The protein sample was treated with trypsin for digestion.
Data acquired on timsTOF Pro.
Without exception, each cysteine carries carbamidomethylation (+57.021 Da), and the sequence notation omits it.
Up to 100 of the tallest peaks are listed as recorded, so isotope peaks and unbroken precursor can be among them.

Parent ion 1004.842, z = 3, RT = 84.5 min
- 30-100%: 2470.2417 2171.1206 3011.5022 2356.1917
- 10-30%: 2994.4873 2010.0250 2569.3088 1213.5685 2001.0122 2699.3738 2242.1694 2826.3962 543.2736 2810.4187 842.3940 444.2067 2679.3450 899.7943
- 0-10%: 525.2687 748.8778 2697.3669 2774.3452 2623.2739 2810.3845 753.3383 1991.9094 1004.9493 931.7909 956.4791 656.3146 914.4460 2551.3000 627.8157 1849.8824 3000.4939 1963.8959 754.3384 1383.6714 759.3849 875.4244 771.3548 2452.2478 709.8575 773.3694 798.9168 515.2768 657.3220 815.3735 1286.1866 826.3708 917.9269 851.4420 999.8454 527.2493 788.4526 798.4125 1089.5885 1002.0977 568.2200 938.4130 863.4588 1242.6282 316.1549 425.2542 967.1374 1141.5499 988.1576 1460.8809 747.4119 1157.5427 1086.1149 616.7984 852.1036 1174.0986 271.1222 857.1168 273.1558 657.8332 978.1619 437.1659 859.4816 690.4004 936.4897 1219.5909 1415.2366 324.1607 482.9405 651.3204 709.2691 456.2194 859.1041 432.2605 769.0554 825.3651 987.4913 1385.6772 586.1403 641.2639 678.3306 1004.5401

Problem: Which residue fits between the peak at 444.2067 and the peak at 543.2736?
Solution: The peaks are 99.0669 apart, matching valine (V) with residue mass 99.0684.

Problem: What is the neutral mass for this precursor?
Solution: Evaluating 3 × (m/z − 1.00728) gives 3011.504 Da.

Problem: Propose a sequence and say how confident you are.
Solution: SVEQVNNAGIELYVLAVGNQVNEM[Oxidation]HLR (firm)

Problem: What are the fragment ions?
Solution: [(425.2542, "y3"), (444.2067, "b4"), (456.2194, "internal QVNN"), (515.2768, "a5"), (525.2687, "b5-H2O"), (543.2736, "b5"), (748.8778, "y13 2+"), (771.3548, "b7"), (798.4125, "y14 2+"), (798.9168, "y14 2+ isotope"), (815.3735, "y6"), (825.3651, "b8-NH3"), (842.3940, "b8"), (899.7943, "y24 3+"), (914.4460, "y7"), (936.4897, "y16 2+"), (1141.5499, "b11"), (1213.5685, "y10"), (1383.6714, "y12"), (2001.0122, "y17"), (2171.1206, "y19"), (2242.1694, "y20"), (2356.1917, "y21"), (2452.2478, "y22-H2O"), (2470.2417, "y22"), (2551.3000, "y23-H2O"), (2569.3088, "y23"), (2679.3450, "y24-H2O"), (2697.3669, "y24"), (2826.3962, "y25")]